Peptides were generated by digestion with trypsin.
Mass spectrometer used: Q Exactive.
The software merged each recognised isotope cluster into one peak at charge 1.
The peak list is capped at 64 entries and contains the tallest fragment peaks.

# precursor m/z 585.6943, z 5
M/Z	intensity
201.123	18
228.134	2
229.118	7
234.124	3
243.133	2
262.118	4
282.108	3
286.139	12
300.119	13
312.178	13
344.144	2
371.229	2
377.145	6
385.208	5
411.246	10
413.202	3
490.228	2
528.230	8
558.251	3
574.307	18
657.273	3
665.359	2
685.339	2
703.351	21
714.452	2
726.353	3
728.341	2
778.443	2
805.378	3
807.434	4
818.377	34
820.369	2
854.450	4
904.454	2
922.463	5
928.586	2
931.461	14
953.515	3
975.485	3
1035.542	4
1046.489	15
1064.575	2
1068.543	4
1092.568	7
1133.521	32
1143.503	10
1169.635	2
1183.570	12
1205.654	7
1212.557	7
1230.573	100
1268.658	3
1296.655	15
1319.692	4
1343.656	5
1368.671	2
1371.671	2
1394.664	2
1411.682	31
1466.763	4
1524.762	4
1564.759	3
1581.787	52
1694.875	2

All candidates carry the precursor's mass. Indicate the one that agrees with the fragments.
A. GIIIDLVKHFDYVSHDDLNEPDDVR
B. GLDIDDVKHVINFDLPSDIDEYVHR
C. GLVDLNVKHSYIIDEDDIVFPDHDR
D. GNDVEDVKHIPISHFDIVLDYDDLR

GLDIDDVKHVINFDLPSDIDEYVHR, choice B. Count of matched b and y ions: 0 for A, 18 for B, 1 for C and 1 for D.

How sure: firm
Ion assignments:
- 201.123: LD-28 internal
- 228.134: IN internal
- 229.118: LD internal
- 234.124: NF-28 internal
- 262.118: NF internal
- 282.108: PSD-18 internal
- 286.139: b3
- 300.119: PSD internal
- 312.178: y2
- 344.144: DID internal
- 377.145: NFD internal
- 411.246: y3
- 413.202: DLPS internal
- 490.228: INFD internal
- 528.230: PSDID internal
- 574.307: y4
- 657.273: PSDIDE internal
- 685.339: y5-18
- 703.351: y5
- 728.341: b7
- 818.377: y6
- 931.461: y7
- 975.485: b9-18
- 1046.489: y8
- 1064.575: a10
- 1092.568: b10
- 1133.521: y9
- 1205.654: b11
- 1212.557: y10-18
- 1230.573: y10
- 1319.692: b12
- 1343.656: y11
- 1368.671: y23-18^2
- 1466.763: b13
- 1564.759: b14-17
- 1581.787: b14
- 1694.875: b15